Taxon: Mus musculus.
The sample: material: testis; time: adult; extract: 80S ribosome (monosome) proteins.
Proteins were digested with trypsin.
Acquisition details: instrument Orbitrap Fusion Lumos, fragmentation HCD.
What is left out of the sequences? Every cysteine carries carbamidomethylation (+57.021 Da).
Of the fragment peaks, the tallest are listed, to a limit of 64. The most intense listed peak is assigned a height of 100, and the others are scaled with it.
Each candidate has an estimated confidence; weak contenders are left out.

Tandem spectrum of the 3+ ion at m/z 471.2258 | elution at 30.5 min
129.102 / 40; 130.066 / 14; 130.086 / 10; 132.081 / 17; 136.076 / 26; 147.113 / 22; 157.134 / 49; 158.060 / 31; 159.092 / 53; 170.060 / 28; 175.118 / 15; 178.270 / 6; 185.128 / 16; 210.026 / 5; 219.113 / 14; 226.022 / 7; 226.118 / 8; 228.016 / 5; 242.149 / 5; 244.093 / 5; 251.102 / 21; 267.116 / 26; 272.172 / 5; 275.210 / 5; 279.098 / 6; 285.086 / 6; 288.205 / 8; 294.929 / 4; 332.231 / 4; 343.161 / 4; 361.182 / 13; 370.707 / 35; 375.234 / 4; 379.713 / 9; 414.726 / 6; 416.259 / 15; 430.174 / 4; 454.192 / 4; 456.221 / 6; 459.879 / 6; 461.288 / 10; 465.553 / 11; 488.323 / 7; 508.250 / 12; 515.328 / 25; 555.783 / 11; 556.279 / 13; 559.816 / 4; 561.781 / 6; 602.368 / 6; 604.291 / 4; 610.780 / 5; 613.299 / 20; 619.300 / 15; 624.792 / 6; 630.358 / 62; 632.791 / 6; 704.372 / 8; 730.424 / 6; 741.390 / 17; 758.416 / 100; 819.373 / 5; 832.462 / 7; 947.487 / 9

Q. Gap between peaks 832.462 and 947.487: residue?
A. Spacing 115.025 -> aspartate (D), residue mass 115.027.

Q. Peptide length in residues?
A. Its length is 10 residues.

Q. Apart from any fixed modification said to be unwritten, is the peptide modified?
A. No modifications to list.

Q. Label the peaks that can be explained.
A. y1 +K at 147.11, y2 +K at 275.21, y3 +W at 461.29, y5 +NE at 704.37, y6 +K at 832.46, y7 +D at 947.49, y8++ +Y at 555.78, y9++ +D at 613.30, y1-H2O at 129.10, y1-NH3 at 130.09, y9-H2O++ at 604.29, parent-NH3+++ at 465.55, NEW internal at 430.17, imm. Y at 136.08, imm. W at 159.09

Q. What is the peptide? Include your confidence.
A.
1. WDYDKNEWKK (prob. 0.99)
Probably co-isolated: ALQDVQIR/2 at m/z 471.77, with y1 at 175.12, b2 at 185.13, y2 at 288.21, y3 at 416.26, y4 at 515.33, y5 at 630.36, y6 at 758.42